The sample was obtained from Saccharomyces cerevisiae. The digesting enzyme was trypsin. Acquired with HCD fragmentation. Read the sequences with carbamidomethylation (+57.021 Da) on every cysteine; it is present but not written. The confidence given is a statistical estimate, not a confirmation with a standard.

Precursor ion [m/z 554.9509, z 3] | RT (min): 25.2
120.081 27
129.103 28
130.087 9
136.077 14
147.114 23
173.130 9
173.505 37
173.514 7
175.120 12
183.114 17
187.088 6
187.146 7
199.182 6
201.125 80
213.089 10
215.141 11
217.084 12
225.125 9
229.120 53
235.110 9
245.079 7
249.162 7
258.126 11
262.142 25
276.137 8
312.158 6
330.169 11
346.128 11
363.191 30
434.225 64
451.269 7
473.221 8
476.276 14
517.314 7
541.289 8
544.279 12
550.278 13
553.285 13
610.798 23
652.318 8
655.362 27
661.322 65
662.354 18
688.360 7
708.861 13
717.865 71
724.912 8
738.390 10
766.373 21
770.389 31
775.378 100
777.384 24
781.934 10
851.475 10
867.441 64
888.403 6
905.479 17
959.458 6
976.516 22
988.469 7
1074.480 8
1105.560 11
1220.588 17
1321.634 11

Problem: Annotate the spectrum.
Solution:
147.114  y1 +K
262.142  y2 +D
363.191  y3 +T
476.276  y4 +L
662.354  y5 +W
777.384  y6 +D
905.479  y7 +K
976.516  y8 +A
1105.560  y9 +E
553.285  y9 2+
1220.588  y10 +D
610.798  y10 2+
1321.634  y11 +T
661.322  y11 2+
717.865  y12 2+ +L
775.378  y13 2+ +D
229.120  b2 +ID
129.103  y1-H2O
130.087  y1-NH3
544.279  y9-H2O 2+
652.318  y11-H2O 2+
708.861  y12-H2O 2+
766.373  y13-H2O 2+
201.125  a2
187.146  internal-LT-CO
215.141  internal-LT
217.084  internal-TD
245.079  internal-DE
312.158  internal-DLT-H2O
330.169  internal-DLT
346.128  internal-TDE

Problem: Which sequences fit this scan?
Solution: IDLTDEAKDWLTDK - 0.99